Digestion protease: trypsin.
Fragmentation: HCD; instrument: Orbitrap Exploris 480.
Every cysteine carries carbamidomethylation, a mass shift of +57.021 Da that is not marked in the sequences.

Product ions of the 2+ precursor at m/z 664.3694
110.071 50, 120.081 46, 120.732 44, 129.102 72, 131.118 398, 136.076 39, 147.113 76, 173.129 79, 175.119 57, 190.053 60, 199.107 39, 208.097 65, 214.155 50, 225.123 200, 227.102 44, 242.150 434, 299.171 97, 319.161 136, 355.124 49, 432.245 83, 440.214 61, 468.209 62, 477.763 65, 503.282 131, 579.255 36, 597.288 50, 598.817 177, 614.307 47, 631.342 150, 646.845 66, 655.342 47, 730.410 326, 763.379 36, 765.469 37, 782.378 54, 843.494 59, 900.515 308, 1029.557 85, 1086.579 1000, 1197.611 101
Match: LQGEGIVQALGDK
Reliability: 90%
Could also be: nothing close
Formula: C57H98N16O20
Calculated monoisotopic mass: 1326.7143 Da
Matched intensity: 71%
Cleavages seen: 10 of 12
Peak identities:
1086.579 y11+
242.150 b2+
730.410 y7+
900.515 y9+
225.123 b2-NH3+
598.817 y12-H2O++
631.342 y6+
319.161 y3+
503.282 y5+
1197.611 y12-NH3+
299.171 b3+
1029.557 y10+
432.245 y4+
147.113 y1+
129.102 y1-H2O+
468.209 b5-NH3+
843.494 y8+
214.155 a2+